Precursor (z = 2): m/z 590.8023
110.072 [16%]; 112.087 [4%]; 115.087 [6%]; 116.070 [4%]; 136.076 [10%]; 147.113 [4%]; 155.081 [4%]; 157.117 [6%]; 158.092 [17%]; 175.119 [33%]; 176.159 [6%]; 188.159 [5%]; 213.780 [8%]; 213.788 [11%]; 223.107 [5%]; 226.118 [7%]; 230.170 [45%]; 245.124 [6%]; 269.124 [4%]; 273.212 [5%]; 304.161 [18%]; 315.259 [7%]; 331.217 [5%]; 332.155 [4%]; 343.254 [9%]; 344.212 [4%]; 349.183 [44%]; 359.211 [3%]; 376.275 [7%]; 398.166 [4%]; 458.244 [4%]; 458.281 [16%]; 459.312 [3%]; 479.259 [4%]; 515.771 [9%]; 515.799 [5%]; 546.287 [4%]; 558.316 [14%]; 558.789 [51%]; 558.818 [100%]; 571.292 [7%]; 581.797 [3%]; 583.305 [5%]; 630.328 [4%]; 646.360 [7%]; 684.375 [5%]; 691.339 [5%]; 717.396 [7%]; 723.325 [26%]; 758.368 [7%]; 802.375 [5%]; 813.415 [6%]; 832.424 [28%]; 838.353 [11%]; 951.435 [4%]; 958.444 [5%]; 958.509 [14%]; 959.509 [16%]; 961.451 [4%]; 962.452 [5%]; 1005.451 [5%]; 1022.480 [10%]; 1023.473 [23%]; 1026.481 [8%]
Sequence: (+229.16)-IDTSADSSR (prob. 99%)
Modified residues: a TMT 6/10/11-plex tag on the N-terminus
Calculated monoisotopic mass: 1179.5934 Da
Intensity explained: 36%
Bonds covered: 6 of 8
Order not shown by the fragments: T3-S4
Peak labels:
m/z 175.119: y1
m/z 349.183: y3
m/z 723.325: y7
m/z 838.353: y8
m/z 343.254: b1
m/z 458.281: b2
m/z 646.360: b4
m/z 717.396: b5
m/z 832.424: b6
m/z 158.092: y1-NH3
m/z 245.124: y2-NH3
m/z 332.155: y3-NH3
m/z 315.259: a1
m/z 581.797: precursor-H2O²⁺
m/z 112.087: Imm-R-NH3
m/z 230.170: tag ion

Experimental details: The sample derives from Equus caballus. Sample details: strain: Warmblood; material: gluteus medius muscle; mixed groups: myofibrillar myopathy and control horses in one TMT10 set; extract: RIPA buffer protein extract, tryptic peptides. The digesting enzyme was trypsin. Data were collected on Q Exactive HF.